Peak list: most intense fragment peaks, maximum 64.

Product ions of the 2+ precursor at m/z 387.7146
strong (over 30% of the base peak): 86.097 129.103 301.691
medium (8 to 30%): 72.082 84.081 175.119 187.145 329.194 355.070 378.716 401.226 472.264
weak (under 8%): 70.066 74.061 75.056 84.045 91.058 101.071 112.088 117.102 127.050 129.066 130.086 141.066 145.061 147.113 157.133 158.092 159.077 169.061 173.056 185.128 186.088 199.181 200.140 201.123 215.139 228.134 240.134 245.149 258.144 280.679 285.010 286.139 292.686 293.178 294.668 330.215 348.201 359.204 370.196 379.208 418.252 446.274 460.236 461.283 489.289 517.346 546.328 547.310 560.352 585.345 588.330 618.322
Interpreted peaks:
mz,ion
175.119,y1 +R
418.252,y3 +SR
489.289,y4 +A
245.149,y4++
301.691,y5++ +L
359.204,y6++ +D
173.056,b2 +GD
286.139,b3 +L
158.092,y1-NH3
401.226,y3-NH3
472.264,y4-NH3
585.345,y5-NH3
292.686,y5-H2O++
293.178,y5-NH3++
145.061,a2
258.144,a3
141.066,internal-AS-H2O
157.133,internal-LA-CO
159.077,internal-AS
185.128,internal-LA
86.097,immonium L/I
112.088,immonium R-NH3
Candidate: GDLASRR
ID confidence: fairly high, 95%
Chemical formula: C30H55N13O11; Calculated mass: 773.4144 Da; Precursor error: +0.3 ppm; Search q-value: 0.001; Species: Staphylococcus aureus; Measured neutral mass: 773.415 Da

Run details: The sample analysed here came from Staphylococcus aureus. Recorded for this sample: material: cytoplasmic proteins; method: label-free nanoLC-MS/MS. The protease here was trypsin.